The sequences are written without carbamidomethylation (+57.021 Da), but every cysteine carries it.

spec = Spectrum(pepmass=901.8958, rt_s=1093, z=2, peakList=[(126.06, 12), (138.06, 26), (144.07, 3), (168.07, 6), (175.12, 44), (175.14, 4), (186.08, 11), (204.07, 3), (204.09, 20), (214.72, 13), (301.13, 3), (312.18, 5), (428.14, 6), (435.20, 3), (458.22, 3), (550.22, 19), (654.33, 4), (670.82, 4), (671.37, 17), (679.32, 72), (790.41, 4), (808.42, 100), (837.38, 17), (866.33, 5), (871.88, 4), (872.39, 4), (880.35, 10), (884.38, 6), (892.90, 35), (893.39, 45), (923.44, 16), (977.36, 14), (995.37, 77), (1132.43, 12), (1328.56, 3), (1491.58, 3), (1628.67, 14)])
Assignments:
175.12,y1 +R
312.18,y2 +H
671.37,y5 +PVY
808.42,y6 +H
923.44,y7 +D
679.32,y10(2+) +YRD
837.38,y14(2+)
880.35,b8
995.37,b9 +D
1132.43,b10 +H
1328.56,b12 +PV
1628.67,b14 +YH
458.22,y3-NH3
654.33,y5-NH3
670.82,y10-NH3(2+)
428.14,b5-H2O
977.36,b9-H2O
892.90,prec-H2O(2+)
893.39,prec-NH3(2+)
301.13,internal YH
435.20,internal DYR
550.22,internal DYRD
Candidate sequences:
1. EGSGDYRDDHPVYHR [confident, 99%]
PTMs: none
Chemical formula: C76H107N25O27
Calculated mass: 1801.7768 Da
Precursor error: +0.1 ppm
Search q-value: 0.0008
Order not fixed by the main ion series: G2-D5, Y6-D8, P11-V12

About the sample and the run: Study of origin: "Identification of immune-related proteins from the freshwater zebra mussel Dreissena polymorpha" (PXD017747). Taxon: Dreissena polymorpha. Protease used: trypsin. Acquisition instrument: Q Exactive HF.